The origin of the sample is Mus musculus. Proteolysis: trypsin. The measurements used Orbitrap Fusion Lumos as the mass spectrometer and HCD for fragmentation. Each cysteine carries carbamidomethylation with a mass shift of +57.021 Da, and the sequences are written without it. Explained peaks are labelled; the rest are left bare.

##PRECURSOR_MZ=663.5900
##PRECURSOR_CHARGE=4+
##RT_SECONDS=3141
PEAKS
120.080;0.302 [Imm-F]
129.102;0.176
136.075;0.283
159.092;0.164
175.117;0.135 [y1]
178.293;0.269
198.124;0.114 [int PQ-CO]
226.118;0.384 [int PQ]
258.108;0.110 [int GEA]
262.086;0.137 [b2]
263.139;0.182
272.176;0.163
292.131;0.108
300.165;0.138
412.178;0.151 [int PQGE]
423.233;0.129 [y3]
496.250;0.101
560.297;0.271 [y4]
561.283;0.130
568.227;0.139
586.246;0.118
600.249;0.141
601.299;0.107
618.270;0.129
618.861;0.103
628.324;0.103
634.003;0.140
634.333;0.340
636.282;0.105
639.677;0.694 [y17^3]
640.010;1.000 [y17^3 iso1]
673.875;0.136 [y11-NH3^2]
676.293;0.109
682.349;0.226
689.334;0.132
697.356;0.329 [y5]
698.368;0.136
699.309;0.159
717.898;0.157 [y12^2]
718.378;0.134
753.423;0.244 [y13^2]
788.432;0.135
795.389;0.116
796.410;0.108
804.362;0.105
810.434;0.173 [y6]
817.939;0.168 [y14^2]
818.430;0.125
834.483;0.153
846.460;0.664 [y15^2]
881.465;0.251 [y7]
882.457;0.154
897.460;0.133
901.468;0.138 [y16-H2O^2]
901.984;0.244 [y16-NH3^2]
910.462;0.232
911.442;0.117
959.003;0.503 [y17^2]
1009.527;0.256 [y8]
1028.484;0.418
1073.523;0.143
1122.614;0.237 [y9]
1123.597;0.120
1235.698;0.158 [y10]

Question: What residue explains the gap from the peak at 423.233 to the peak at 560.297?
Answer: Peak-to-peak difference 137.064; matches histidine (H), residue mass 137.059.

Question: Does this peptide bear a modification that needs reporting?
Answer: Modifications to report: none.

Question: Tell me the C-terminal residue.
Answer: Arginine (R).

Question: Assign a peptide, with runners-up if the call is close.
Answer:
1. TCSSLSVPQGEAAQLLQALHHFTR, secure, 99%